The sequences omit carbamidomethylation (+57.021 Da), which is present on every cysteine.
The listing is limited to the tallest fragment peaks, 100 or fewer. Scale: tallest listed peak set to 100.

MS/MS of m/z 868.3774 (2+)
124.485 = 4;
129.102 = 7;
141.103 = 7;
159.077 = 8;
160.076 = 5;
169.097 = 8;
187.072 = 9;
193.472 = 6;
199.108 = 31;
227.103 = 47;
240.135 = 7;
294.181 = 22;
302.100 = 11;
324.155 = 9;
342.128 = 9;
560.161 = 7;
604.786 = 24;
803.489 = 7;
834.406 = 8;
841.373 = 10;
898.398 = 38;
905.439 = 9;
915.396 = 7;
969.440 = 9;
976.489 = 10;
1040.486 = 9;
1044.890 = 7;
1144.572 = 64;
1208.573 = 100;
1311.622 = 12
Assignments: 129.102 is y1-H2O, 141.103 is int PA-CO, 159.077 is a2, 169.097 is int PA, 187.072 is b2, 199.108 is int PE-CO, 227.103 is int PE, 240.135 is int PAA, 294.181 is y2, 302.100 is b3, 324.155 is int PEP, 342.128 is int DPE, 604.786 is y12++, 834.406 is y8-CH4SO, 841.373 is y7, 898.398 is y8, 905.439 is y9-CH4SO, 969.440 is y9, 1040.486 is y10, 1144.572 is y12-CH4SO, 1208.573 is y12
Potential peptides: {"DADPEPAAAGGM[Oxidation]DIDFK": "very high, 99%"}
Modifications: oxidation on M12 | Chemical formula: C73H110N18O29S | Monoisotopic mass: 1734.7407 Da | Error: -0.2 ppm | Intensity explained: 87% | Cleavages seen: 8 of 16 | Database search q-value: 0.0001 | Source protein: Glypican-6 (LOC113493053, A0A7E5VEE9) | Species: Trichoplusia ni | Observed mass: 1734.740 Da

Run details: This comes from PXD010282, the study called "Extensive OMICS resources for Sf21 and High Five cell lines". The study's record names Spodoptera frugiperda and Trichoplusia ni. Conditions of this sample: strain: High Five; material: cells; extract: tryptic peptides, high pH reversed-phase prefractionated; method: MaxQuant Andromeda peak list, HCD FTMS. Peptides were generated by digestion with trypsin. The peak lists were processed by MaxQuant, which moves fragments of known charge to their 1+ m/z.